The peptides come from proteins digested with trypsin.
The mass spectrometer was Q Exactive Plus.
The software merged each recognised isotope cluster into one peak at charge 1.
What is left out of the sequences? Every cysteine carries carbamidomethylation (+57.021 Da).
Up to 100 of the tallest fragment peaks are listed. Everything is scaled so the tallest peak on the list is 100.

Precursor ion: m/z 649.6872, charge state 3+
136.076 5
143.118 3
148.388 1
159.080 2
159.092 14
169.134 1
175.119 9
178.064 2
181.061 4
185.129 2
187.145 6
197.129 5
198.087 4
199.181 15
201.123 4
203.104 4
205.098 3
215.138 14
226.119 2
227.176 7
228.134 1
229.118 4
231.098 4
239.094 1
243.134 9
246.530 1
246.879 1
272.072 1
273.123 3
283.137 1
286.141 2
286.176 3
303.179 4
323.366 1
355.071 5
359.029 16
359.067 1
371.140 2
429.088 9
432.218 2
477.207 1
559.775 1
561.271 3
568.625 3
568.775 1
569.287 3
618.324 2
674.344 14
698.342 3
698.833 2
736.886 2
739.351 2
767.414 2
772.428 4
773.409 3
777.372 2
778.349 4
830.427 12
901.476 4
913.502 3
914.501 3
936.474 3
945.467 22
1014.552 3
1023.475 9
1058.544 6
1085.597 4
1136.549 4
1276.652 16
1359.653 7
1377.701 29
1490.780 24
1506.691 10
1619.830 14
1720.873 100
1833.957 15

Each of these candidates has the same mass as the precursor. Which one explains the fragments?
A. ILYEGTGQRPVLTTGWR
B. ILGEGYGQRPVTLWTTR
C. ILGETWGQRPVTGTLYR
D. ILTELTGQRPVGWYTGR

Answer: D
b and y ions matched: 4 for A, 4 for B, 4 for C and 9 for D.

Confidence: good
Fragment ions: 175.119 is y1, 739.351 is y6, 1276.652 is y11, 1377.701 is y12, 1490.780 is y13, 1619.830 is y14, 1720.873 is y15, 1833.957 is y16, 227.176 is b2, 736.886 is y13-H2O++, 199.181 is a2, 169.134 is internal-PV-CO, 187.145 is internal-LT-CO, 197.129 is internal-PV, 203.104 is internal-TE-CO, 215.138 is internal-LT, 231.098 is internal-TE, 243.134 is internal-EL, 136.076 is imm Y, 159.092 is imm W